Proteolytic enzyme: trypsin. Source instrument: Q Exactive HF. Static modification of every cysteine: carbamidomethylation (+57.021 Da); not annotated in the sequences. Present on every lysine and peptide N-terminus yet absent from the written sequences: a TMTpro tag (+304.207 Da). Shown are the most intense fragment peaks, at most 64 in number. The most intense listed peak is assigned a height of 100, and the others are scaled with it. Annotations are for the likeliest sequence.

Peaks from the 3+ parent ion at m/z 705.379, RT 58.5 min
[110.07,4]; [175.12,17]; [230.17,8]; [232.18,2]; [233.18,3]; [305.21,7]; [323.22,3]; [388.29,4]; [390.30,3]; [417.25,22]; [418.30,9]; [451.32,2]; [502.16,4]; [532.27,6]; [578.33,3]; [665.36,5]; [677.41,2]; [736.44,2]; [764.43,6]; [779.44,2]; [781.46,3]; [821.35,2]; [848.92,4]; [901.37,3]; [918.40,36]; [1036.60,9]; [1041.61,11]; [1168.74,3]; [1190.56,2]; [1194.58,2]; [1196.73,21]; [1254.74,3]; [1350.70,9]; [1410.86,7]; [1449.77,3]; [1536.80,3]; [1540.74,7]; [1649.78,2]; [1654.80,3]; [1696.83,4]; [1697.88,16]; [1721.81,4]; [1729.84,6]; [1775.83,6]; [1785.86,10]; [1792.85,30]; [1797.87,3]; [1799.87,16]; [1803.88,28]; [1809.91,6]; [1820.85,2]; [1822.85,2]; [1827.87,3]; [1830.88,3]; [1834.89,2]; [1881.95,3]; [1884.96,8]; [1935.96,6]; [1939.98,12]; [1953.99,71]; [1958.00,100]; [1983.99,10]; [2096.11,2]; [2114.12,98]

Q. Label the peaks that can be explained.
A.
ion	m/z
precursor	2114.12
y(7)	918.40
y(3)	417.25
b(5)	1196.73
y(1)	175.12
b(9)	1697.88
b(1)	418.30
y(8)	1350.70
tag ion	305.21
b(4)	764.43
y(4)	532.27
b(3)	665.36
internal-PCED	502.16
y(11)	1696.83
y(11)++	848.92
y(10)	1536.80
a(1)	390.30
b(2)	578.33
y(9)	1449.77
y(7)-NH3	901.37
a(5)	1168.74
a(4)	736.44
internal-CSVK	779.44
y(6)	821.35

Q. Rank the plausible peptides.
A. LCSVKPCEDIER 99%

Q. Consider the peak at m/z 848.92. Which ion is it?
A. Peak m/z 848.92 -> y(11)++: the last 11 residues (CSVKPCEDIER), charge 2+.